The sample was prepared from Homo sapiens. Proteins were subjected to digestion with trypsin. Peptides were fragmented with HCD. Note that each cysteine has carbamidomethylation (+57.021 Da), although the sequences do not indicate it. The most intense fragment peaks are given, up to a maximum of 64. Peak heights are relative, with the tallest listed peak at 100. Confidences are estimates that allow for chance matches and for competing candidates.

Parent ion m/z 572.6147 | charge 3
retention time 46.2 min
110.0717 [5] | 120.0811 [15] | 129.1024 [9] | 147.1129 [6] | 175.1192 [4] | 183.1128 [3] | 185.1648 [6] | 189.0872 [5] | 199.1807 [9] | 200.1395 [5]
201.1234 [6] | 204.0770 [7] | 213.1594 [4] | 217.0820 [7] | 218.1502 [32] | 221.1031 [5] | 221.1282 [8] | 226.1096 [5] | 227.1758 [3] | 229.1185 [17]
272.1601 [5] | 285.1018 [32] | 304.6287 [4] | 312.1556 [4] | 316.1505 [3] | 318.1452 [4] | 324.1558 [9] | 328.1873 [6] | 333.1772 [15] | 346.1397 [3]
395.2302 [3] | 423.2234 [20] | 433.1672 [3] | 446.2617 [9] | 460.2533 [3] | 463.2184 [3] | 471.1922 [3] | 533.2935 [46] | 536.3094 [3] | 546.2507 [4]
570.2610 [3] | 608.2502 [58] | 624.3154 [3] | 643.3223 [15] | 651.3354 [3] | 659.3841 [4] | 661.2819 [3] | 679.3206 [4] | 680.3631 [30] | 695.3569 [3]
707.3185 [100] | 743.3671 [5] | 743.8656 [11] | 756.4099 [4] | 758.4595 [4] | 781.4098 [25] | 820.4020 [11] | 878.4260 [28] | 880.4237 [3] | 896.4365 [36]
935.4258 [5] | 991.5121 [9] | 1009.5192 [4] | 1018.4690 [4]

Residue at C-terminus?
K (lysine).

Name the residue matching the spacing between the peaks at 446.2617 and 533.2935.
Observed difference: 87.0318. Matching residue: serine (S). Residue mass: 87.0320.

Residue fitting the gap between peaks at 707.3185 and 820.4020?
The gap amounts to 113.0835; the matching residue is leucine or isoleucine (L/I) at residue mass 113.0841.

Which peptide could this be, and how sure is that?
HM(+15.99)PPEVLDTFSIDAK [very high]

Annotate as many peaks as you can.
707.32 b6+; 608.25 b5+; 533.29 y5+; 896.44 y8+; 285.10 b2+; 218.15 y2+; 680.36 y6+; 878.43 y8-H2O+; 781.41 y7+; 423.22 internal PPEV; 229.12 internal EV; 120.08 Imm-F; 333.18 y3+; 643.32 b6-CH4SO+; 820.40 b7+; 446.26 y4+; 991.51 y9-H2O+; 129.10 y1-H2O+; 324.16 internal PPE; 217.08 internal DT; 147.11 y1+; 185.16 internal VL-CO; 201.12 y2-NH3+; 328.19 internal VLD; 935.43 b8+; 110.07 Imm-H; 189.09 internal DT-CO; 200.14 y2-H2O+; 221.10 b2-CH4SO+; 1009.52 y9+; 213.16 internal VL; 304.63 b5++; 756.41 b7-CH4SO+; 679.32 a6+; 1018.47 b9-H2O+; 316.15 y3-NH3+; 536.31 internal PPEVL; 471.19 internal M(+15.99)PPE; 651.34 internal PPEVLD; 463.22 internal FSID